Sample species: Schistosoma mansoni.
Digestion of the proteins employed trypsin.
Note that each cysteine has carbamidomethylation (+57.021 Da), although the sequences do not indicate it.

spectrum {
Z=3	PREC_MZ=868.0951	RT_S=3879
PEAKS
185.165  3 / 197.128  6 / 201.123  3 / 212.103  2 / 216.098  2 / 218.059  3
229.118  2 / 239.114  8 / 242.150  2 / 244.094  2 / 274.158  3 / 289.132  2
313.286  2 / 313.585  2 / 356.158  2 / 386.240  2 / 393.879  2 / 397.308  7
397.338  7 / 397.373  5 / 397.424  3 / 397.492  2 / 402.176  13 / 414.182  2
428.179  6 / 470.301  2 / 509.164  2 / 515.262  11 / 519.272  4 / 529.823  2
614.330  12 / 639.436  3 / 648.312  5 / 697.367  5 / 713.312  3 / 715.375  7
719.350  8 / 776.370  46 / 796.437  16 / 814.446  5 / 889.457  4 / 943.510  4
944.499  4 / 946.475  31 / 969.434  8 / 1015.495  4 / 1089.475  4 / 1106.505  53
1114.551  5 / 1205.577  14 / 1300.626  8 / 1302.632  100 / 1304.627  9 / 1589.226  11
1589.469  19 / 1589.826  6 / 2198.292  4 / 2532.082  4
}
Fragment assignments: y12 = 1302.632 | y10 = 1106.505 | y7 = 776.370 | y9 = 946.475 | b7-H2O = 796.437 | y11 = 1205.577 | b3 = 402.176 | b5 = 614.330 | b4 = 515.262 | b2 = 239.114 | b11 = 1300.626 | y6 = 719.350 | b6 = 715.375 | internal-PV = 197.128 | y5 = 648.312 | b6-H2O = 697.367 | b7 = 814.446 | b10 = 1114.551 | y8 = 889.457 | y4 = 519.272 | y10-NH3 = 1089.475 | internal-CG = 218.059 | internal-VT = 201.123 | internal-PVCG = 414.182 | internal-VE = 229.118 | internal-IGA = 242.150 | internal-EN-CO = 216.098 | internal-EN = 244.094
Proposed sequence: THYLVTVENGWPVCGIGAEICAR
Confidence: 90%
Formula: C114H176N32O34S2 | Theoretical neutral mass: 2601.2468 Da | Error: +6.4 ppm | Bond coverage: 16 of 22 | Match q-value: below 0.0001 | Taxon: Schistosoma mansoni